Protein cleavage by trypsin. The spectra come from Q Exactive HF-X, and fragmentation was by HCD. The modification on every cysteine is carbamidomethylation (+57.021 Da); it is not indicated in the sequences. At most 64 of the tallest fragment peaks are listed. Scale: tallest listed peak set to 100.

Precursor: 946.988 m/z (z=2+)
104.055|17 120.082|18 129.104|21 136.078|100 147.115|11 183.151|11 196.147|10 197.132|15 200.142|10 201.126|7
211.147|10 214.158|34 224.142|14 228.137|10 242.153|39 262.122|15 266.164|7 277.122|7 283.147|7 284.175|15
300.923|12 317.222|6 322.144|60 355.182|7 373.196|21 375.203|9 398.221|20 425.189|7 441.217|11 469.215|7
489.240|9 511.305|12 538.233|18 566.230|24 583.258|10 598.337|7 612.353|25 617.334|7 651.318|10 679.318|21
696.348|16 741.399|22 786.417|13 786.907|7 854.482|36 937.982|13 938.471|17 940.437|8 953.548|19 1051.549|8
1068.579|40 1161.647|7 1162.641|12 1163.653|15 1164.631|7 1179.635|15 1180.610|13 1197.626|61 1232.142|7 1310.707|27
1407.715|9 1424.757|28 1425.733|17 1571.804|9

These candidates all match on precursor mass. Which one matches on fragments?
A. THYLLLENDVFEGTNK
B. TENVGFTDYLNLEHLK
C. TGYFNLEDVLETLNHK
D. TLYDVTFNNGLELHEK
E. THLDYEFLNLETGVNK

C (TGYFNLEDVLETLNHK). Compare the matched b and y ions: 1 for A, 1 for B, 17 for C, 2 for D and 1 for E.

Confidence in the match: 0.99
Assignments: 120.082 -> imm(F), 129.104 -> y1-H2O, 136.078 -> imm(Y), 147.115 -> y1, 200.142 -> internal NL-CO, 228.137 -> internal NL, 262.122 -> internal FN, 266.164 -> y2-H2O, 284.175 -> y2, 322.144 -> b3, 398.221 -> y3, 425.189 -> internal YFN, 441.217 -> a4, 469.215 -> b4, 511.305 -> y4, 566.230 -> b5-NH3, 583.258 -> b5, 612.353 -> y5, 679.318 -> b6-NH3, 696.348 -> b6, 741.399 -> y6, 786.417 -> y13^2, 854.482 -> y7, 937.982 -> parent-H2O^2, 938.471 -> parent-NH3^2, 953.548 -> y8, 1051.549 -> y9-NH3, 1068.579 -> y9, 1180.610 -> y10-NH3, 1197.626 -> y10, 1310.707 -> y11, 1407.715 -> y12-NH3, 1424.757 -> y12